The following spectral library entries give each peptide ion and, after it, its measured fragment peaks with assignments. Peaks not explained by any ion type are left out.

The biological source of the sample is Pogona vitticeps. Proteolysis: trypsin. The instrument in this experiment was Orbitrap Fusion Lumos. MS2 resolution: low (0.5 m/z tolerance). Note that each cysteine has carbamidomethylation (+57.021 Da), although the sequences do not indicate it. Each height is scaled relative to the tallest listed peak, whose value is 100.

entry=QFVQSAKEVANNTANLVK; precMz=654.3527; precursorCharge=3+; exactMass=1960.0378
mass,Abundance %,assignment
601.99,27,b11 2+
645.64,44,y6
648.58,100,precursor-H2O 3+
686.41,31,y13 2+
730.15,45,y14 2+
759.29,38,y7
794.14,42,y15 2+
843.62,41,y16 2+
873.55,39,y8
944.59,38,y9
END
Chance of being right: 99%

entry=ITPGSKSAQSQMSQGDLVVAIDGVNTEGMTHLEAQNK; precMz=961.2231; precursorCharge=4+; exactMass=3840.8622
mass,Abundance %,assignment
802.53,42,b16 2+
876.19,29,y25 3+
908.56,41,b18 2+
929.19,73,y17 2+
940.55,47,y8
964.69,100,y18 2+
1047.74,89,b31 3+
1063.74,75,y20 2+
1120.38,65,y21 2+
1129.79,82,y32 3+
1177.79,38,y22 2+ or y34 3+
1206.25,79,y23 2+
1257.67,28,y11
1269.95,33,y24 2+
1358.73,41,y12
1472.82,63,y13
1628.83,47,y15
1743.88,33,y16
END
Chance of being right: 99%